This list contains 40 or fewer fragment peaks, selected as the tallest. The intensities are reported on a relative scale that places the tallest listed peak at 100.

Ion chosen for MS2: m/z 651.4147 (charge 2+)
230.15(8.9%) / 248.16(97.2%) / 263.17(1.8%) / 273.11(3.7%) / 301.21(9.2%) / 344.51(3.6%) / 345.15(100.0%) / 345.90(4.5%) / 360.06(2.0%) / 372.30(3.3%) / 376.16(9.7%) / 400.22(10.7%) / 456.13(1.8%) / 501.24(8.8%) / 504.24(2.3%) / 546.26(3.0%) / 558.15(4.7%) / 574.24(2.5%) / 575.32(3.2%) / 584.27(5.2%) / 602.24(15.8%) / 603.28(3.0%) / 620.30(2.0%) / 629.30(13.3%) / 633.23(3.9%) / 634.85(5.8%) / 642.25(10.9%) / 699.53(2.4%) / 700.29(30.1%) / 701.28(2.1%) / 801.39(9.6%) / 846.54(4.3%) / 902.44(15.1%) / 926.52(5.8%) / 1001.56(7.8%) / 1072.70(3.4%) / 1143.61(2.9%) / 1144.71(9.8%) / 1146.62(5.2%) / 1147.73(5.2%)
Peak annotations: y1 376.16 | y2 546.26 | y3 603.28 | y4 700.29 | y5 801.39 | y6 902.44 | y7 1001.56 | b1 301.21 | b2 400.22 | b3 501.24 | b4 602.24 | b5 699.53 | b7 926.52 | b4-H2O 584.27 | a1 273.11 | a2 372.30 | a4 574.24 | parent-H2O++ 642.25 | y4 isotope 701.28
Best match: [+229.1629]-AVTTPGK[+42.0106]K[+229.1629]
Probability correct: 99%
PTMs: a TMT 6/10/11-plex tag on the N-terminus, acetylation on K7 and a TMT 6/10/11-plex tag on K8 | Chemical formula: C53[13C]8H106N12[15N]2O16 | Theoretical neutral mass: 1300.8120 Da | Error: +2.2 ppm | Explained intensity: 36% | Backbone bonds with an ion: 7 of 7 | Species: Homo sapiens | Order not shown by the fragments: none

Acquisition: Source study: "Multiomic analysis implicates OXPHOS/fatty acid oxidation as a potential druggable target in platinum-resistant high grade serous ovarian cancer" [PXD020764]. The material is from Homo sapiens. Cleaved with trypsin. Instrument: Orbitrap Fusion; fragmentation: CID. Expect fragment mass errors of up to 0.5 m/z.